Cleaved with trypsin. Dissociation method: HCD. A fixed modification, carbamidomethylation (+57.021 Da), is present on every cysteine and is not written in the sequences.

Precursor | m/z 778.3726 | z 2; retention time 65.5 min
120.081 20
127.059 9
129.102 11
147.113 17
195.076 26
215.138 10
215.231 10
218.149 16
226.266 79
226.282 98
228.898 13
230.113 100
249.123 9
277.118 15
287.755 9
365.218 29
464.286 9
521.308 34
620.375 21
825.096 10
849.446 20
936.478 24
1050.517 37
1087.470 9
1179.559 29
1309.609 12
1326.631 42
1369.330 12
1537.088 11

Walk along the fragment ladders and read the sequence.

For precursor m/z 778.3726 and charge 2+: neutral mass 1554.731 Da.

For the y series, read from the C-terminus and start from water plus a proton (19.018):
y1 147.113: +128.095 = K
y2 218.149: +71.036 = A
y3 365.218: +147.069 = F
y4 464.286: +99.068 = V
y5 521.308: +57.022 = G
y6 620.375: +99.067 = V
y8 849.446: +229.071 = a mass that would fit D + N
y9 936.478: +87.032 = S
y10 1050.517: +114.039 = N
y11 1179.559: +129.042 = E
y12 1326.631: +147.072 = F
Subtract the last y ion from the whole peptide (MH+): 229.11 = a mass that would fit Q + T

The steps fix [229.11 Da]FENS[229.071 Da]VGVFAK, where a mass stands for residues that they leave open.

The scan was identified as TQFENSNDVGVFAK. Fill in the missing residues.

- TQ: calculated 229.106, observed 229.11
- ND: calculated 229.070, observed 229.071
The whole peptide comes to 1554.731 Da, against 1554.731 measured.

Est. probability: 99%
Annotated peaks: 120.081 immonium F, 129.102 y1-H2O, 147.113 y1, 218.149 y2, 230.113 b2, 249.123 int(FE-CO), 277.118 int(FE), 365.218 y3, 464.286 y4, 521.308 y5, 620.375 y6, 849.446 y8, 936.478 y9, 1050.517 y10, 1179.559 y11, 1309.609 y12-NH3, 1326.631 y12